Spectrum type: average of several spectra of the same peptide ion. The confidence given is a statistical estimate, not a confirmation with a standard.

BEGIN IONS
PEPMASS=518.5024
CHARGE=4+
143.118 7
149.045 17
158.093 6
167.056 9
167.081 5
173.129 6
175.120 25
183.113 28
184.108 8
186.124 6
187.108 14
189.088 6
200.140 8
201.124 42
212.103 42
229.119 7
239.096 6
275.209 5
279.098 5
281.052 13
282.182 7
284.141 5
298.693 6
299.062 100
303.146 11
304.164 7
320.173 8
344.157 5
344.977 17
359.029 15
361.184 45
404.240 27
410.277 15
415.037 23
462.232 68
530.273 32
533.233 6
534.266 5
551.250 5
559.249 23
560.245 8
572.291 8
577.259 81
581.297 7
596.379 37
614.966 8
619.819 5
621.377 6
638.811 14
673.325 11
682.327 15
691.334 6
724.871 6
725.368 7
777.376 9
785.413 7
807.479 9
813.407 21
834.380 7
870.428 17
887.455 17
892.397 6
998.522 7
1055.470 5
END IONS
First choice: EVYRPWGKYDSIDTGER
Probability correct: 99%
Elemental formula: C92H135N25O30 | Monoisotopic mass: 2069.9807 Da | Bonds covered: 10 of 16 | Order not fixed by the main ion series: E1-V2, Y3-K8
Assignments: 158.09 y1-NH3, 175.12 y1, 186.12 internal GK, 201.12 a2, 229.12 b2, 279.10 internal YD, 284.14 internal PW, 304.16 y2, 320.17 internal YR, 344.16 y3-NH3, 361.18 y3, 462.23 y4, 530.27 b4-H2O, 559.25 y5-H2O, 560.25 y5-H2O 13C, 577.26 y5, 581.30 b9-H2O 2+, 614.97 y15 3+, 638.81 b10-H2O 2+, 682.33 b11-H2O 2+, 691.33 b11 2+, 777.38 y7, 813.41 b6-H2O, 870.43 b7-H2O, 892.40 y8, 998.52 b8-H2O, 1055.47 y9

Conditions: This sample is of Escherichia coli origin. Ion dissociation was performed by HCD.